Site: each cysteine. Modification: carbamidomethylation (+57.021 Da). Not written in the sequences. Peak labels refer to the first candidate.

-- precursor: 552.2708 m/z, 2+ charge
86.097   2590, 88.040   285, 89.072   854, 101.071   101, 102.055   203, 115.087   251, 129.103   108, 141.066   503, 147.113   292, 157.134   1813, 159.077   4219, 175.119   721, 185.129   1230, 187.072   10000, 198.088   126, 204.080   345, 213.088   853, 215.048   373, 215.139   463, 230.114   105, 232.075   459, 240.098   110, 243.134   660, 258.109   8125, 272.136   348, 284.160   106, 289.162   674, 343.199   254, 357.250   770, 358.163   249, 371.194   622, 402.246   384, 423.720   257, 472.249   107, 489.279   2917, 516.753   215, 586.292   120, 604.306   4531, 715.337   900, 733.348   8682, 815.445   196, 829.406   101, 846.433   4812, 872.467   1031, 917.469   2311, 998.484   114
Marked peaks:
86.097 → imm(L/I)
88.040 → a1
102.055 → imm(E)
157.134 → internal AL-CO
159.077 → a2
175.119 → y1
185.129 → internal AL
187.072 → b2
215.139 → internal LE-CO
230.114 → a3
240.098 → b3-H2O
243.134 → internal LE
258.109 → b3
272.136 → y2-NH3
289.162 → y2
343.199 → a4
358.163 → internal LED
371.194 → b4
402.246 → y3
423.720 → y7++
472.249 → y4-NH3
489.279 → y4
586.292 → y5-H2O
604.306 → y5
715.337 → y6-H2O
733.348 → y6
829.406 → y7-NH3
846.433 → y7
917.469 → y8
First choice: DAALEDSINR (confidence 99%)
PTMs: none
Calculated monoisotopic mass: 1102.5255 Da
Precursor mass error: +1.4 ppm
Matched intensity: 90%
Backbone bonds with an ion: 8 of 9
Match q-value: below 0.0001
Protein: 30S ribosomal protein S12 methylthiotransferase accessory factor YcaO (GPY51_05545, A0A6L9JJS7)
Position in protein: 10-19
Species: Photorhabdus laumondii
Stretches of unproven order: D1-A2

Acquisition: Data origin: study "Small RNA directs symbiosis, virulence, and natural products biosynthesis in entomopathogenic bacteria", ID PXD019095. This one is from Photorhabdus laumondii. The digesting enzyme was trypsin. Instrument used: Q Exactive.